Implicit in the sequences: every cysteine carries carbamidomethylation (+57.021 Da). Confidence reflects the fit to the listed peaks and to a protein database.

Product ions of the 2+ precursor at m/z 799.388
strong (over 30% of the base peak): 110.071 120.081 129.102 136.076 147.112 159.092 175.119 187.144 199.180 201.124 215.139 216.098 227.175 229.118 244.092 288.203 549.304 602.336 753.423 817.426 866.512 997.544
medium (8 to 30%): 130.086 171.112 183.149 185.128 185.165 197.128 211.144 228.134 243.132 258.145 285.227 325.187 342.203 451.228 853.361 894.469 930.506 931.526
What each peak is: 175.119 [y1]; 288.203 [y2]; 258.145 [b3]
Peptide candidates:
  SGLNTM(ox)IM(ox)ALMDLR (0.35)
  SGLNTM(ox)IMALM(ox)DLR (0.20)
  SGLNTMIM(ox)ALM(ox)DLR (0.05)
  something unlisted (0.40)
Same sequence; the site is what is uncertain.
Observed mass: 1596.761 Da

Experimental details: Sample: Schistosoma mansoni. The sample: material: male head; time: adult, 45 days after mouse infection; sex: male. The peptides result from digestion with trypsin.